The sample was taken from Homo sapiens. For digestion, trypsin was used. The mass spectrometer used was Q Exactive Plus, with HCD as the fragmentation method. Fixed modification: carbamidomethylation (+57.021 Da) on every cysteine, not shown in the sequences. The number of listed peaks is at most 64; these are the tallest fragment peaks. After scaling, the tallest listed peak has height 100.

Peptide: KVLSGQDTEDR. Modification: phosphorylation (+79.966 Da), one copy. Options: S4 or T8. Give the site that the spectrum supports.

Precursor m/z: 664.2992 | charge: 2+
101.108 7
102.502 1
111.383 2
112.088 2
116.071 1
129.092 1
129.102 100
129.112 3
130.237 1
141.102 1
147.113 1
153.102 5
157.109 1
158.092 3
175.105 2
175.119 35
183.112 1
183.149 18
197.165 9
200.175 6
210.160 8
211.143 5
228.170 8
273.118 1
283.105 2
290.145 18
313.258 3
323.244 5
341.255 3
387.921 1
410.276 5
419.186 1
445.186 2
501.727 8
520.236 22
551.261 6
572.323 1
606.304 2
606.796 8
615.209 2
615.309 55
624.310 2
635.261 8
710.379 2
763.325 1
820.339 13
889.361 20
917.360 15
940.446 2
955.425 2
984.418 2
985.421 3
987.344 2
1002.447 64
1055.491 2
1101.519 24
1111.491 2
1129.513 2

The modified residue is S4: KVLS[+79.9663]GQDTEDR. y4 at 520.236, y5 at 635.261 and y7 at 820.339 can be matched with the modification on S4, but not with it on T8.

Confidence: 99%
Interpreted peaks: y1 175.12 | y2 290.15 | y3 419.19 | y4 520.24 | y5 635.26 | y6 763.33 | y7 820.34 | y8 987.34 | b2 228.17 | b3 341.26 | y1-H2O 157.11 | y1-NH3 158.09 | y2-NH3 273.12 | y8-H3PO4 889.36 | y8-H3PO4²⁺ 445.19 | y9-H3PO4 1002.45 | y9-H3PO4²⁺ 501.73 | y10-H3PO4 1101.52 | y10-H3PO4²⁺ 551.26 | b2-H2O 210.16 | b2-NH3 211.14 | b3-H2O 323.24 | b4-H3PO4 410.28 | b7-H3PO4 710.38 | b10-H3PO4 1055.49 | a1 101.11 | a2 200.18 | a3 313.26 | precursor-H3PO4²⁺ 615.31 | imm R-NH3 112.09 | imm R 129.11